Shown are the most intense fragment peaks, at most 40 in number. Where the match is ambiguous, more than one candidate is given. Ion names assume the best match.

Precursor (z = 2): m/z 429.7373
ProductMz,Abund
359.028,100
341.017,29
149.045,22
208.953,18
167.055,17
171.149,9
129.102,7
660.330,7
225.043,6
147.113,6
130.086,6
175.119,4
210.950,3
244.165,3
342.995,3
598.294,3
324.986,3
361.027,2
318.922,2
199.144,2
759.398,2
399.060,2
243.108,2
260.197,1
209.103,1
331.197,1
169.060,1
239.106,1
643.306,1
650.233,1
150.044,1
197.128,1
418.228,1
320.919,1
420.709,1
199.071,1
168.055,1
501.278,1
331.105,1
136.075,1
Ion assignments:
- y1 +K, 147.113
- y2 +P, 244.165
- y3 +S, 331.197
- y4 +S, 418.228
- y6 +NQ, 660.330
- y7 +V, 759.398
- b2 +VV, 199.144
- y1-H2O, 129.102
- y1-NH3, 130.086
- y6-NH3, 643.306
- a2, 171.149
Rank 1: VVNQSSPK (90%)
Elemental formula: C36H63N11O13
Monoisotopic mass: 857.4607 Da
Precursor mass error: -0.7 ppm
Explained intensity: 16%
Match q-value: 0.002
Measured neutral mass: 857.460 Da
Cleavage: one end was not made by the enzyme
Order not shown by the fragments: N3-Q4

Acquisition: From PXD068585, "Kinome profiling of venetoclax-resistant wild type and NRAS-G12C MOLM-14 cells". Sample: Homo sapiens. The study asks how acute myeloid leukemia cells become resistant to venetoclax and gilteritinib, with RAS pathway stimulation as the suspected cause. Kinome profiling by multiplexed kinase inhibitor bead enrichment compared MOLM-14 cells with wild type or G12C-mutant NRAS, either treatment-naive or venetoclax resistant. For digestion, trypsin was used. Mass spectrometer Q Exactive HF, fragmentation HCD.